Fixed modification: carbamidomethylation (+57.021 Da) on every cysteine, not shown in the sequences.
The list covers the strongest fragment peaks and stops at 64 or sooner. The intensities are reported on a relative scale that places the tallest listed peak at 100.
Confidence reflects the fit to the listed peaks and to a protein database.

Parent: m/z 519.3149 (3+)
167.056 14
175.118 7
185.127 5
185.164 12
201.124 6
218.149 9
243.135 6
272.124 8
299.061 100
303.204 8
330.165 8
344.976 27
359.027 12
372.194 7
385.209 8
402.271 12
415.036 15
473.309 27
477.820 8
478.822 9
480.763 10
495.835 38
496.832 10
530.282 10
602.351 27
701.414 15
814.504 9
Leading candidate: LESSLVLLVEAALAK
Confidence: 99%
Mods: none; Chemical formula: C71H126N16O22; Precursor mass error: -0.2 ppm; Explained intensity: 34%; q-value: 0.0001; Source protein: Phosphoribosylamine--glycine ligase (purD, Q9HUV8); Residues: 302-316; Residues the ladder does not order: L1-E2, S4-L5, V6-L7, A12-L13, A14-K15
Peak assignments:
167.056 14 unknown
175.118 7 unknown
185.127 5 unknown
185.164 12 unknown
201.124 6 y2-NH3
218.149 9 y2
243.135 6 b2
272.124 8 internal EAA
299.061 100 unknown
303.204 8 unknown
330.165 8 b3
344.976 27 unknown
359.027 12 unknown
372.194 7 unknown
385.209 8 internal EAAL
402.271 12 y4
415.036 15 unknown
473.309 27 y5
477.820 8 unknown
478.822 9 unknown
480.763 10 unknown
495.835 38 unknown
496.832 10 unknown
530.282 10 b5
602.351 27 y6
701.414 15 y7
814.504 9 y8

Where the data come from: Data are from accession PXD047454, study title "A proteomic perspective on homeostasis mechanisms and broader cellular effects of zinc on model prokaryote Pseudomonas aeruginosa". The sample under study is from Pseudomonas aeruginosa PAO1. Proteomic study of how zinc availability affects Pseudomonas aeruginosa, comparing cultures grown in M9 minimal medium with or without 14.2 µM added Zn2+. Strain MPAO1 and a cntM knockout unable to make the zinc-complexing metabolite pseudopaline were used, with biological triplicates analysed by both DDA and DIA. The protease used was trypsin. For these measurements the instrument was Q Exactive.